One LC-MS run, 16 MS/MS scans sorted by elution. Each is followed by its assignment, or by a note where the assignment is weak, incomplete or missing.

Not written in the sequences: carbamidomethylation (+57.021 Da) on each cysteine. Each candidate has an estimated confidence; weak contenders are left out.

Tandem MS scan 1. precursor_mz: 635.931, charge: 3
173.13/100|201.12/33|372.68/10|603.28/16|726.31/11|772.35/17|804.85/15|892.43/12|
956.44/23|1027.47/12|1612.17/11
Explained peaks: 372.68 is y6++, 956.44 is y8 +PD, 1027.47 is y9 +A, 726.31 is y13++, 201.12 is b2 +TV, 892.43 is y8-CH4SO, 173.13 is a2, 603.28 is precursor-H3PO4+++
Peptide call: TVS(+79.97)SGTEHAPDHANM(+15.99)QK 0.40 or TVSS(+79.97)GTEHAPDHANM(+15.99)QK 0.35 or TVSSGT(+79.97)EHAPDHANM(+15.99)QK 0.10

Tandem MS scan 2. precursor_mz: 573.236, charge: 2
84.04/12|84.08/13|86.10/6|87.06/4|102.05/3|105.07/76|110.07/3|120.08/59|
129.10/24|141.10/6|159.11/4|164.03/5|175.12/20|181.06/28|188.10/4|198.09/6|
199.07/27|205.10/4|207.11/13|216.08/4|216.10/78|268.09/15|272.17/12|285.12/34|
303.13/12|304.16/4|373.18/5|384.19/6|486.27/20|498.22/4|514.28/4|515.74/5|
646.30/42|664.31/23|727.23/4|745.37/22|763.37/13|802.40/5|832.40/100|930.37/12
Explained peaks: 175.12 is y1 +R, 304.16 is y2 +E, 930.37 is y7, 216.10 is b2 +SQ, 303.13 is b3 +S, 373.18 is y3-H3PO4, 486.27 is y4-H3PO4, 646.30 is y5-H3PO4, 745.37 is y6-H3PO4, 832.40 is y7-H3PO4, 198.09 is b2-H2O, 199.07 is b2-NH3, 285.12 is b3-H2O, 384.19 is b4-H2O, 188.10 is a2, 84.04 is E-H2O immonium, 86.10 is L/I immonium, 102.05 is E immonium
Peptide call: SQSVCLS(+79.97)ER 0.99
Elemental formula: C41H73N14O20PS; Calculated monoisotopic mass: 1144.4584 Da

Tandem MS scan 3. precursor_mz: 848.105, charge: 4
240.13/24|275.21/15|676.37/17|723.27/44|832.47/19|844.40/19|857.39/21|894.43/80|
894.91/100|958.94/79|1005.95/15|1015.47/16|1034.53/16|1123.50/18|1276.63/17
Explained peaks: 275.21 is y2 +KK, 832.47 is y7, 1034.53 is y9 +SD, 1276.63 is y11 +NQ, 894.43 is y16++, 958.94 is y17++ +E, 1123.50 is y20++ +SNQ, 240.13 is b2-H2O, 723.27 is b6-H3PO4
Peptide call: EKTS(+79.97)QS(+79.97)PPESNQETSDAHNQSDAMNQLKK 0.50 or EKT(+79.97)SQS(+79.97)PPESNQETSDAHNQSDAMNQLKK 0.30 or EKT(+79.97)S(+79.97)QSPPESNQETSDAHNQSDAMNQLKK 0.05

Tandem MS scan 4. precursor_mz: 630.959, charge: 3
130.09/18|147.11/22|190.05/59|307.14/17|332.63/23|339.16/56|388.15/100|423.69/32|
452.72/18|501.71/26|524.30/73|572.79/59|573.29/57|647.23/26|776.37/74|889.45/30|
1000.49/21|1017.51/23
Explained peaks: 147.11 is y1 +K, 307.14 is y2 +C, 776.37 is y7, 889.45 is y8 +I, 1017.51 is y9 +Q, 647.23 is b5, 388.15 is b6++ +Q, 501.71 is b8++ +VQ, 130.09 is y1-NH3, 1000.49 is y9-NH3, 339.16 is b6-H3PO4++, 452.72 is b8-H3PO4++
Peptide call: RES(+79.97)GHQVQIGNINACK 0.90
Elemental formula: C73H124N27O28PS; Calculated monoisotopic mass: 1889.8567 Da

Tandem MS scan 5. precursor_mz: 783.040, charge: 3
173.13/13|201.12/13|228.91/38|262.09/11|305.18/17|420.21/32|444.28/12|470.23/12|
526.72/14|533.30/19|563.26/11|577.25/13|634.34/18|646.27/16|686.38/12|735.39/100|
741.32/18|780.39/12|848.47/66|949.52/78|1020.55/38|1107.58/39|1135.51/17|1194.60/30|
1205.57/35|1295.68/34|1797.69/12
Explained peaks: 305.18 is y3 +SAK, 420.21 is y4 +D, 533.30 is y5 +L, 634.34 is y6 +T, 735.39 is y7 +T, 848.47 is y8 +I, 949.52 is y9 +T, 1020.55 is y10 +A, 1107.58 is y11 +S, 1194.60 is y12 +S, 1295.68 is y13 +T, 526.72 is b10++, 577.25 is b11++ +T, 201.12 is y2-NH3, 741.32 is b15-H2O++
Peptide call: SSSHKS(+79.97)ASTVTSSATITTLDSAK 0.20 or SSSHKSAS(+79.97)TVTSSATITTLDSAK 0.20 or SSS(+79.97)HKSASTVTSSATITTLDSAK 0.20 or SS(+79.97)SHKSASTVTSSATITTLDSAK 0.20

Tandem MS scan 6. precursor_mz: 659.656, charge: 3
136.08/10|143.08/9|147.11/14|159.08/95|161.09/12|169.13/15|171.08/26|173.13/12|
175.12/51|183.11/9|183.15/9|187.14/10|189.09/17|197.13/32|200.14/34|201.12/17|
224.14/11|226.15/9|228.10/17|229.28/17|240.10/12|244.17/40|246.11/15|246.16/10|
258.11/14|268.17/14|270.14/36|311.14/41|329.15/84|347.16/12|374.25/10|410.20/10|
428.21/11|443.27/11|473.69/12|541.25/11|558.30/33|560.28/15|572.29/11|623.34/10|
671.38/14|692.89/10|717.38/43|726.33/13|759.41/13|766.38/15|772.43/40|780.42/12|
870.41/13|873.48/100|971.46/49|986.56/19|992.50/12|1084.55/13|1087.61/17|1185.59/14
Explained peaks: 175.12 is y1 +R, 374.25 is y3 +AK, 541.25 is y4 +S(+79.97), 870.41 is y7 +TLD, 971.46 is y8 +T, 1084.55 is y9 +I, 1185.59 is y10 +T, 766.38 is y14++, 159.08 is b2 +SA, 246.11 is b3 +S, 347.16 is b4 +T, 443.27 is y4-H3PO4, 558.30 is y5-H3PO4, 671.38 is y6-H3PO4, 772.43 is y7-H3PO4, 873.48 is y8-H3PO4, 986.56 is y9-H3PO4, 1087.61 is y10-H3PO4, 623.34 is y12-H3PO4++, 717.38 is y14-H3PO4++, 228.10 is b3-H2O, 329.15 is b4-H2O, 428.21 is b5-H2O, 161.09 is ST-CO internal, 171.08 is ST-H2O internal, 173.13 is TV-CO internal, 189.09 is ST internal, 200.14 is AK internal, 201.12 is TV internal
Peptide call: SASTVTSSATITTLDS(+79.97)AKR 0.99
Elemental formula: C77H138N23O35P; Calculated monoisotopic mass: 1975.9463 Da

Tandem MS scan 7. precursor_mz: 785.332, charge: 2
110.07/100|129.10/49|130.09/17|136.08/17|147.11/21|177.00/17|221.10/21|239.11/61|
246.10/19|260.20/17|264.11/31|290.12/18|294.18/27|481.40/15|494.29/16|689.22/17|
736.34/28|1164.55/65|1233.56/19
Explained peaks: 147.11 is y1 +K, 294.18 is y2 +F, 494.29 is y4 +SL, 1164.55 is y11, 239.11 is b2 +HT, 689.22 is b6, 129.10 is y1-H2O, 130.09 is y1-NH3, 1233.56 is y12-H3PO4, 221.10 is b2-H2O, 736.34 is precursor-H3PO4++, 110.07 is H immonium
Peptide call: HTS(+79.97)PADSNADSLFK 0.90
Elemental formula: C63H97N18O27P; Calculated monoisotopic mass: 1568.6508 Da

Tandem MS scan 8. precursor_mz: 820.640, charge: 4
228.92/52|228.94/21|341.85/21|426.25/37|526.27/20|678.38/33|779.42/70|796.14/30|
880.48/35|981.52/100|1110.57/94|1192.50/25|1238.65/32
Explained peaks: 678.38 is y6, 779.42 is y7 +T, 880.48 is y8 +T, 981.52 is y9 +T, 1110.57 is y10 +E, 1238.65 is y11 +K, 426.25 is b4-H3PO4, 1192.50 is b10-H2O, 796.14 is precursor-H3PO4++++
Peptide call: RS(+79.97)SIPTEETEHEDSHLIKETTTTTTVTR 0.45 or RSS(+79.97)IPTEETEHEDSHLIKETTTTTTVTR 0.40

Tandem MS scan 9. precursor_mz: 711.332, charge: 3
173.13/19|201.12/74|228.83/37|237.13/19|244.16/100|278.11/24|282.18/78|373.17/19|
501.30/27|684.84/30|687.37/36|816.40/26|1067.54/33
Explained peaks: 244.16 is y2 +PK, 501.30 is y4 +EK, 687.37 is y6 +AD, 816.40 is y7 +E, 201.12 is b2 +LS, 282.18 is b3-H2O, 173.13 is a2, 278.11 is YN internal, 373.17 is DEK internal
Peptide call: LSVYNATEATS(+79.97)VEADEKPK 0.30 or LSVYNATEAT(+79.97)SVEADEKPK 0.25 or LSVYNAT(+79.97)EATSVEADEKPK 0.20 or LSVY(+79.97)NATEATSVEADEKPK 0.05

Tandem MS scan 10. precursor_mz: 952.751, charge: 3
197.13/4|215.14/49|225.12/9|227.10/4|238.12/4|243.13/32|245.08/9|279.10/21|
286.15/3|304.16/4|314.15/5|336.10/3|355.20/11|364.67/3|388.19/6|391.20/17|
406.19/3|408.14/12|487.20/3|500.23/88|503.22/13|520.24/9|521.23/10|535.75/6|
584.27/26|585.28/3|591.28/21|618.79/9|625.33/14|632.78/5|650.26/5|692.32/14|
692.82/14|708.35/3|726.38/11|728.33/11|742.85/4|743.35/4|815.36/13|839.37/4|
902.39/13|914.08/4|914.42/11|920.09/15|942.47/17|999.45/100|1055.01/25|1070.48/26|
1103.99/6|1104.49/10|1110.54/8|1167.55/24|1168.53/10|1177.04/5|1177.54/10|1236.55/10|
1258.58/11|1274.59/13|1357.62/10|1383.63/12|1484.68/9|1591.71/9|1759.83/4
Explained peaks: 304.16 is y2 +ER, 391.20 is y3 +S, 520.24 is y4 +E, 591.28 is y5 +A, 728.33 is y6 +H, 364.67 is y6++, 815.36 is y7 +S, 902.39 is y8 +S, 999.45 is y9 +P, 500.23 is y9++, 1070.48 is y10 +A, 535.75 is y10++, 1167.55 is y11 +P, 584.27 is y11++, 1103.99 is y20++, 1168.53 is y21++ +E, 243.13 is b2 +EL, 406.19 is b3 +Y, 521.23 is b4 +D, 650.26 is b5 +E, 1274.59 is b11, 286.15 is y2-H2O, 1236.55 is y12-H3PO4, 618.79 is y12-H3PO4++, 1383.63 is y13-H3PO4, 692.32 is y13-H3PO4++, 1484.68 is y14-H3PO4, 742.85 is y14-H3PO4++, 1055.01 is y20-H3PO4++, 1177.04 is y22-H3PO4++, 1258.58 is y23-H3PO4++, 225.12 is b2-H2O, 388.19 is b3-H2O, 503.22 is b4-H2O, 1357.62 is b12-H2O, 1591.71 is b14-H3PO4, 1759.83 is b16-H3PO4, 215.14 is a2, 920.09 is precursor-H3PO4+++, 227.10 is EP internal, 245.08 is DE internal, 279.10 is YD internal, 336.10 is S(+79.97)PA internal, 355.20 is PEK internal, 408.14 is YDE internal, 625.33 is PEKGNV internal, 692.82 is y13-H3PO4++ 13C, 743.35 is y14-H3PO4++ 13C, 1104.49 is y20++ 13C, 1177.54 is y22-H3PO4++ 13C
Peptide call: ELYDEPEKGNVTFS(+79.97)PAPSSHAESER 0.99
Elemental formula: C119H179N32O48P; Calculated monoisotopic mass: 2855.2287 Da

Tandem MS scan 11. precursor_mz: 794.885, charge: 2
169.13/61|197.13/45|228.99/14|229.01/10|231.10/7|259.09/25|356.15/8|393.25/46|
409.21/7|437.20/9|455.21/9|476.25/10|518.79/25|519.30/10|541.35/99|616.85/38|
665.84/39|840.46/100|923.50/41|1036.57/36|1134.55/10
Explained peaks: 541.35 is y5, 840.46 is y8 +PSD, 1134.55 is y10 +LT(+79.97), 665.84 is y12++ +PV, 259.09 is b2 +EE, 356.15 is b3 +P, 455.21 is b4 +V, 923.50 is y9-H3PO4, 1036.57 is y10-H3PO4, 518.79 is y10-H3PO4++, 616.85 is y12-H3PO4++, 437.20 is b4-H2O, 231.10 is a2, 169.13 is PV-CO internal, 197.13 is PV internal
Peptide call: EEPVLT(+79.97)PSDPAVVR 0.90
Elemental formula: C66H110N17O26P; Calculated monoisotopic mass: 1587.7546 Da

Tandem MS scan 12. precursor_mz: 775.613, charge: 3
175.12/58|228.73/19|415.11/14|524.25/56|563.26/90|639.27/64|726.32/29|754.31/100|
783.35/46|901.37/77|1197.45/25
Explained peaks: 175.12 is y1 +R, 524.25 is y4 +SFD, 639.27 is y5 +D, 754.31 is y6 +D, 901.37 is y7 +F, 563.26 is b5, 726.32 is b6 +Y, 783.35 is b7 +G, 1197.45 is b11-H3PO4
Peptide call: RYGGEYGDS(+79.97)DDEFDDSFDR 0.99
Elemental formula: C94H126N25O43P; Calculated monoisotopic mass: 2323.8179 Da

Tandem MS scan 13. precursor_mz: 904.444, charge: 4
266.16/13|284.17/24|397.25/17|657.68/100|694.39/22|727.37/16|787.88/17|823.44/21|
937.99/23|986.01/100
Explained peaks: 284.17 is y2 +HK, 397.25 is y3 +I, 694.39 is y6 +PAE, 823.44 is y7 +E, 986.01 is y18++, 657.68 is y18+++, 266.16 is y2-H2O
Peptide call: SIIESEEYKTSS(+79.97)PLPPTSVTTVEHVEPAEIHK 0.30 or SIIES(+79.97)EEYKTSSPLPPTSVTTVEHVEPAEIHK 0.05 or SIIESEEYKTS(+79.97)SPLPPTSVTTVEHVEPAEIHK 0.05 or S(+79.97)IIESEEYKTSSPLPPTSVTTVEHVEPAEIHK 0.05

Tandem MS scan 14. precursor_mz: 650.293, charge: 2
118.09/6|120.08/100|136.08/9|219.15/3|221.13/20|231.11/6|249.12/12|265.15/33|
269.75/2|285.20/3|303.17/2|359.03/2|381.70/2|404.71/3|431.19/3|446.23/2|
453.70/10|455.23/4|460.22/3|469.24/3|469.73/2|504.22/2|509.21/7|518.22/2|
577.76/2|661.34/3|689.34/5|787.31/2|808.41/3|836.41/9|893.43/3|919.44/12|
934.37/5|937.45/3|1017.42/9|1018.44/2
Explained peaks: 118.09 is y1 +V, 265.15 is y2 +F, 285.20 is b2 +RK, 787.31 is b6, 934.37 is b7 +F, 518.22 is b8++ +T, 689.34 is b6-H3PO4, 836.41 is b7-H3PO4, 937.45 is b8-H3PO4, 1017.42 is b8-H2O, 509.21 is b8-H2O++, 221.13 is FT-CO internal, 231.11 is FT-H2O internal, 249.12 is FT internal, 120.08 is F immonium, 136.08 is Y immonium
Peptide call: RKS(+79.97)DGYFTFV 0.99
Elemental formula: C57H83N14O19P; Calculated monoisotopic mass: 1298.5697 Da

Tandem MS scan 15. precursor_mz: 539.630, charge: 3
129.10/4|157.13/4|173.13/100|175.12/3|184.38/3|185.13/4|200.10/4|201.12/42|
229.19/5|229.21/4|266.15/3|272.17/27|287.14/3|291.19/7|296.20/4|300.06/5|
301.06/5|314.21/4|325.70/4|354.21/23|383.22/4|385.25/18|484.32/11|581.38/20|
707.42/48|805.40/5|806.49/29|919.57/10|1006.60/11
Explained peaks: 175.12 is y1 +R, 272.17 is y2 +P, 385.25 is y3 +L, 484.32 is y4 +V, 581.38 is y5 +P, 291.19 is y5++, 805.40 is y7 +GS(+79.97), 201.12 is b2 +TV, 314.21 is b3 +L, 325.70 is y6-H3PO4++, 707.42 is y7-H3PO4, 354.21 is y7-H3PO4++, 806.49 is y8-H3PO4, 919.57 is y9-H3PO4, 1006.60 is y10-H3PO4, 296.20 is b3-H2O, 173.13 is a2, 157.13 is LA-CO internal, 185.13 is LA internal, 200.10 is AQ internal, 287.14 is AQS internal
Peptide call: TVLAQSLVGS(+79.97)PVLPR 0.99
Elemental formula: C69H122N19O23P; Calculated monoisotopic mass: 1615.8699 Da

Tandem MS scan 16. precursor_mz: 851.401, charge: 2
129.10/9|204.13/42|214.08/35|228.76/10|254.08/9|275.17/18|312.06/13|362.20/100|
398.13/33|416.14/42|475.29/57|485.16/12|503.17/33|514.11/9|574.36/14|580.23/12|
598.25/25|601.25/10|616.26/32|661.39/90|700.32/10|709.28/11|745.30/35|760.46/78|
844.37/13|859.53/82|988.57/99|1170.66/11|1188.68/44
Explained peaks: 204.13 is y2 +GK, 275.17 is y3 +A, 362.20 is y4 +S, 475.29 is y5 +I, 574.36 is y6 +V, 661.39 is y7 +S, 760.46 is y8 +V, 859.53 is y9 +V, 988.57 is y10 +E, 1188.68 is y12 +SL, 312.06 is b3 +SGS(+79.97), 514.11 is b5 +SD, 129.10 is y1-H2O, 214.08 is b3-H3PO4, 416.14 is b5-H3PO4, 503.17 is b6-H3PO4, 616.26 is b7-H3PO4, 745.30 is b8-H3PO4, 844.37 is b9-H3PO4
Peptide call: SGS(+79.97)SDSLEVVSVISAGK 0.70 or S(+79.97)GSSDSLEVVSVISAGK 0.25

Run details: Organism of origin: Caenorhabditis elegans. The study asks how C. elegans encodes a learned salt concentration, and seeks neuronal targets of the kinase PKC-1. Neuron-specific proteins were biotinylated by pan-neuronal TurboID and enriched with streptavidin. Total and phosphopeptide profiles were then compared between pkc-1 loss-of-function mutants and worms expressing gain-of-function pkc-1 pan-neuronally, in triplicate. Recorded for this sample: material: whole animals, neuronal proteins labelled by TurboID; genotype: pan-neuronal pkc-1(A160E) gain of function; pan-neuronal TurboID; time: young adult; extract: streptavidin-enriched proteins, phosphopeptides. Protease for the digest: trypsin. Setup: Q Exactive HF, HCD.